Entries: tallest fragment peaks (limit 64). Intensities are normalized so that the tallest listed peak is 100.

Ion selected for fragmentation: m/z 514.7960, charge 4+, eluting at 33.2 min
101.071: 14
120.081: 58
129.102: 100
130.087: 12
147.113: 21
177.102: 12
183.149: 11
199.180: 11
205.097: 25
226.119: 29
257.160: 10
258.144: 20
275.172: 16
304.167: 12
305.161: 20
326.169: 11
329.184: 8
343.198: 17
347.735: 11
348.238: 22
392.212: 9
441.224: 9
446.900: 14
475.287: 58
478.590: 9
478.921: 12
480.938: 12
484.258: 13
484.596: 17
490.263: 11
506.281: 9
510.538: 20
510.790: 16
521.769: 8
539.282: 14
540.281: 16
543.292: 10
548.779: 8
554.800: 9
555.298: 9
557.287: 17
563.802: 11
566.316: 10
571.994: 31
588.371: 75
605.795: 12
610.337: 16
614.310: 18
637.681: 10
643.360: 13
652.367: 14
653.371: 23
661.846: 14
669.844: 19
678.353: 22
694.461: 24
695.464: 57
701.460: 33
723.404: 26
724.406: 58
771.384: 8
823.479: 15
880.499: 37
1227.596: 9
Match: KVDWRDELANKLISIQK (99%)
PTMs: none
Chemical formula: C92H154N26O27
Theoretical neutral mass: 2055.1477 Da
Matched intensity: 47%
Organism: Akkermansia muciniphila
Precursor neutral mass: 2055.155 Da
Order not fixed by the main ion series: W4-L8, S14-I15
What each peak is:
101.071: 14 (Q immonium)
120.081: 58 (unknown)
129.102: 100 (y1-H2O)
130.087: 12 (y1-NH3)
147.113: 21 (y1)
177.102: 12 (unknown)
183.149: 11 (unknown)
199.180: 11 (unknown)
205.097: 25 (unknown)
226.119: 29 (unknown)
257.160: 10 (y2-H2O)
258.144: 20 (y2-NH3)
275.172: 16 (y2)
304.167: 12 (unknown)
305.161: 20 (unknown)
326.169: 11 (b3-NH3)
329.184: 8 (int. SIQ)
343.198: 17 (b3)
347.735: 11 (unknown)
348.238: 22 (unknown)
392.212: 9 (unknown)
441.224: 9 (unknown)
446.900: 14 (unknown)
475.287: 58 (y4)
478.590: 9 (unknown)
478.921: 12 (unknown)
480.938: 12 (unknown)
484.258: 13 (unknown)
484.596: 17 (unknown)
490.263: 11 (b12³⁺)
506.281: 9 (unknown)
510.538: 20 (parent-NH3⁴⁺)
510.790: 16 (parent-NH3⁴⁺ isotope)
521.769: 8 (b8²⁺)
539.282: 14 (unknown)
540.281: 16 (unknown)
543.292: 10 (unknown)
548.779: 8 (b9-NH3²⁺)
554.800: 9 (unknown)
555.298: 9 (unknown)
557.287: 17 (b9²⁺)
563.802: 11 (unknown)
566.316: 10 (unknown)
571.994: 31 (y14³⁺)
588.371: 75 (y5)
605.795: 12 (b10-NH3²⁺)
610.337: 16 (y15³⁺)
614.310: 18 (b10²⁺)
637.681: 10 (unknown)
643.360: 13 (y16³⁺)
652.367: 14 (unknown)
653.371: 23 (unknown)
661.846: 14 (unknown)
669.844: 19 (b11-NH3²⁺)
678.353: 22 (b11²⁺)
694.461: 24 (unknown)
695.464: 57 (unknown)
701.460: 33 (y6)
723.404: 26 (unknown)
724.406: 58 (unknown)
771.384: 8 (unknown)
823.479: 15 (unknown)
880.499: 37 (unknown)
1227.596: 9 (unknown)
Apparently also in the isolation window: FGVALFGSTK, 2+, precursor 513.79. Ions: b2 205.097, b3 304.167, y4 392.212, y5 539.282, y6 652.367, y7 723.404

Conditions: The sample was sourced from Akkermansia muciniphila ATCC BAA-835. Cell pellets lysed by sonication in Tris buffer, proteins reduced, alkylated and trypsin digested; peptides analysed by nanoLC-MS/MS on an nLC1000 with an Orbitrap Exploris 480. Sample details: strain: MucT (ATCC BAA-835); material: cells; medium: basal medium; treatment: vehicle control; time: 21 h. Cleaved with trypsin. Run on Orbitrap Exploris 480, fragmented with HCD.